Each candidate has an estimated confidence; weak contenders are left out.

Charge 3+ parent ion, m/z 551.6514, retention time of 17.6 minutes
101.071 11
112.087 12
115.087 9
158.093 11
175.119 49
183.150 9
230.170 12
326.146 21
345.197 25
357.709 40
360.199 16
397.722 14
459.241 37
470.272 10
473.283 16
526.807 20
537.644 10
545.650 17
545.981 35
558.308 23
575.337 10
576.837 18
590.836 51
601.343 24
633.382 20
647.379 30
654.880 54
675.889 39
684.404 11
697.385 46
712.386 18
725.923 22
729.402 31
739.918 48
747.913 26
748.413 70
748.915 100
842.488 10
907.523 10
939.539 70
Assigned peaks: [(175.119, "y1 +R"), (360.199, "y3 +GQ"), (473.283, "y4 +L"), (601.343, "y5 +Q"), (729.402, "y6 +Q"), (842.488, "y7 +L"), (939.539, "y8 +P"), (470.272, "y8^2"), (654.880, "y11^2 +NVR"), (345.197, "b1 +[TMT6plex]-D"), (459.241, "b2 +N"), (558.308, "b3 +V"), (357.709, "b4^2 +R"), (526.807, "b7^2 +PLQ"), (590.836, "b8^2 +Q"), (647.379, "b9^2 +L"), (675.889, "b10^2 +G"), (739.918, "b11^2 +Q"), (158.093, "y1-NH3"), (697.385, "b4-NH3"), (397.722, "b5-NH3^2"), (907.523, "b6-NH3"), (545.650, "precursor-H2O^3"), (545.981, "precursor-NH3^3"), (101.071, "immonium Q"), (112.087, "immonium R-NH3"), (230.170, "intact tag")]
Candidate: [TMT6plex]-DNVRPLQQLGQR, 0.99
PTMs: a TMT 6/10/11-plex tag on the N-terminus | Chemical formula: C67[13C]4H122N23[15N]O21 | Monoisotopic mass: 1651.9321 Da | Error: +0.2 ppm | Intensity explained: 69% | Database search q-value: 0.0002 | Source protein: Carbonic anhydrase 4 (CA4, P22748) | Position in protein: 268-279 | Species: Homo sapiens | Measured neutral mass: 1651.932 Da | Residues the ladder does not order: none

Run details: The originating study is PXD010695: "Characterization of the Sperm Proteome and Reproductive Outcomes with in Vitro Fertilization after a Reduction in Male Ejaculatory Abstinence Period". Sample from Homo sapiens. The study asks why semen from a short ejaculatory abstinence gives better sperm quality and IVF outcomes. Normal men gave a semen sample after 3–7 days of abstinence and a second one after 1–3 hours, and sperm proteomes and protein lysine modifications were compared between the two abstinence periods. Recorded for this sample: material: sperm from semen; clinical group: normal. Enzymatic digestion was performed using trypsin. Instrument: Orbitrap Fusion, HCD.